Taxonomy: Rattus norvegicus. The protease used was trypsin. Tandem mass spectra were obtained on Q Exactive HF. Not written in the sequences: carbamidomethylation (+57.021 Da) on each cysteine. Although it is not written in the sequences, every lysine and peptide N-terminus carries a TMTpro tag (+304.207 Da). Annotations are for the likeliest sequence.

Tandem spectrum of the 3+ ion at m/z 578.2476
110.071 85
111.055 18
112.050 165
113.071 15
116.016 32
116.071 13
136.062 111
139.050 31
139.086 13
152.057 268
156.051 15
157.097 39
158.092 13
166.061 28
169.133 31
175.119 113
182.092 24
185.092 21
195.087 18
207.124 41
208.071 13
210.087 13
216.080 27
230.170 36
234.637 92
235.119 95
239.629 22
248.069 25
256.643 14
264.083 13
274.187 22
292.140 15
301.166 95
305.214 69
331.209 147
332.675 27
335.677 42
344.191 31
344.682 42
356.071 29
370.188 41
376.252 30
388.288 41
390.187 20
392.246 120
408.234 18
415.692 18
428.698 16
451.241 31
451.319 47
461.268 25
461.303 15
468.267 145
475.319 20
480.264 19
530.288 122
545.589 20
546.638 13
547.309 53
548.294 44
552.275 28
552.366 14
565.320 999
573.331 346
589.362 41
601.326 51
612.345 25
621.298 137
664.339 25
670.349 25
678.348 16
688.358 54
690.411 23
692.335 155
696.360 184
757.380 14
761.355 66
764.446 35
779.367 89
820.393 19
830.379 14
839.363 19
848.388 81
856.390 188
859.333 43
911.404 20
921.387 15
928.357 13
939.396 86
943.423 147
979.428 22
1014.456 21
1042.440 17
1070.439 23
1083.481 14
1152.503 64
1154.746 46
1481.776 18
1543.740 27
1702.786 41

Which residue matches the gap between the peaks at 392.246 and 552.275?
Observed 160.029, residue mass 160.031, matched to cysteine (C) with carbamidomethylation.

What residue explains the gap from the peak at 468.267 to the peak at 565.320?
The distance between the peaks is 97.053, which fits the residue mass of proline (P), 97.053.

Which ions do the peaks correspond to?
mz,ion
175.119,y1 +R
274.187,y2 +V
331.209,y3 +G
468.267,y4 +H
234.637,y4^2
565.320,y5 +P
696.360,y6 +M
856.390,y7 +C
428.698,y7^2
943.423,y8 +S
1014.456,y9 +A
392.246,b1 +S
552.275,b2 +C
158.092,y1-NH3
451.241,y4-NH3
548.294,y5-NH3
839.363,y7-NH3
1083.481,y10-H3PO4
621.298,b3-H3PO4
692.335,b4-H3PO4
779.367,b5-H3PO4
859.333,b5-H2O
939.396,b6-H3PO4
1070.439,b7-H3PO4
545.589,precursor-H3PO4^3
157.097,int(GV)
195.087,int(HG)
207.124,int(PH-CO)
235.119,int(PH)
248.069,int(SC)
292.140,int(PHG)
110.071,imm(H)
305.214,cleaved tag

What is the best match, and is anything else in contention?
SCS(+79.97)ASCMPHGVR, 0.99